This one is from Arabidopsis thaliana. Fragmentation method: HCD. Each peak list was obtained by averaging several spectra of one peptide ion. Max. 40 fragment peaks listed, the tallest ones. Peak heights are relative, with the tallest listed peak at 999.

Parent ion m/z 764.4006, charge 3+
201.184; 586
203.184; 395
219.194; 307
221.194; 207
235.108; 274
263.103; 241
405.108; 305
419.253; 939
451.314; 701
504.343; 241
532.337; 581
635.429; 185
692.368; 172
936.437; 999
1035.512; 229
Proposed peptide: (+304.21)-NIC(+57.02)EDVLMDFDALK(+304.21) - 0.99
Modifications: an iTRAQ 8-plex tag on the N-terminus, carbamidomethylation on C3 and an iTRAQ 8-plex tag on K14
Calculated monoisotopic mass: 2290.1799 Da
Intensity explained: 77%
Backbone bonds with an ion: 7 of 13
Protein: NADH dehydrogenase [ubiquinone] flavoprotein 1, mitochondrial (At5g08530, Q9FNN5)
Position in protein: 353-366
Peaks accounted for:
ion	m/z
y1	451.314
y3	635.429
b1	419.253
b2	532.337
b3	692.368
b5	936.437
b6	1035.512
a2	504.343
internal DF-CO	235.108
internal DF	263.103
internal C(+57.02)ED	405.108